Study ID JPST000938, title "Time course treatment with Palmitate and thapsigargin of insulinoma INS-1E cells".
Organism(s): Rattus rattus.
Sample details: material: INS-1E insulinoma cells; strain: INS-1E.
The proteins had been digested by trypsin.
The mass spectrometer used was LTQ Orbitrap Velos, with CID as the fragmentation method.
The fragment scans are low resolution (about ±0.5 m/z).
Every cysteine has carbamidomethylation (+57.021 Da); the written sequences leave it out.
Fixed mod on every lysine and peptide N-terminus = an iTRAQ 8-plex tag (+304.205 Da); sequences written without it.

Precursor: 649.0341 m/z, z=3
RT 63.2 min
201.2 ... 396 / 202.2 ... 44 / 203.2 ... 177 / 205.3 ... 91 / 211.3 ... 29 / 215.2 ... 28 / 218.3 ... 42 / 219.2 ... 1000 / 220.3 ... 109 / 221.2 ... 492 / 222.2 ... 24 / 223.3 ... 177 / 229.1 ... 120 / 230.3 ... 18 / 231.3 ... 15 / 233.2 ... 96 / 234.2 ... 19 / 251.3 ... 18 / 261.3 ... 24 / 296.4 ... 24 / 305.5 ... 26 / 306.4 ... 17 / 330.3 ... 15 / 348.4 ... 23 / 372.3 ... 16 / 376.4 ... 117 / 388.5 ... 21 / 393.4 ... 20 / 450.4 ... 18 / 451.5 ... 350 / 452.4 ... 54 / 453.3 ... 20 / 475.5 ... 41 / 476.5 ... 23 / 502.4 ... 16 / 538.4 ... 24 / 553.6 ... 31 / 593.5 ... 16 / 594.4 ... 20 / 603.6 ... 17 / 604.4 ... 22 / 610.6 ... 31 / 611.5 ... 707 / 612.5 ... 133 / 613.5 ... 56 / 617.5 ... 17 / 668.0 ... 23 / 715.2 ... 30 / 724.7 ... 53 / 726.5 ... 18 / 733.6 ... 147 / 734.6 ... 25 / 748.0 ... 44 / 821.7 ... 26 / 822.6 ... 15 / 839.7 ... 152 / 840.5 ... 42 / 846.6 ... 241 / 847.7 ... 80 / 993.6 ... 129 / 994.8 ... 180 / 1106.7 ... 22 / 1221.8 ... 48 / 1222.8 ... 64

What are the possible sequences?
GIEELFLDLCK
How sure: 99%
Other possibilities: none in contention

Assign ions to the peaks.
451.5 is y1 +K; 611.5 is y2 +C; 724.7 is y3 +L; 839.7 is y4 +D; 475.5 is b2 +GI; 604.4 is b3 +E; 733.6 is b4 +E; 846.6 is b5 +L; 993.6 is b6 +F; 1106.7 is b7 +L; 1221.8 is b8 +D; 668.0 is b9(2+) +L; 748.0 is b10(2+) +C; 821.7 is y4-18; 452.4 is y1 M+1; 612.5 is y2 M+1; 734.6 is b4 M+1; 822.6 is y4-18 M+1; 840.5 is y4 M+1; 847.7 is b5 M+1

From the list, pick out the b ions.
b2, b3, b4, b5, b6, b7, b8, b9 and b10.

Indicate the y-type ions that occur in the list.
y1, y2, y3 and y4.

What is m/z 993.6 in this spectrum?
The peak at m/z 993.6 comes from b6, that is, the first 6 residues (GIEELF), charge 1+.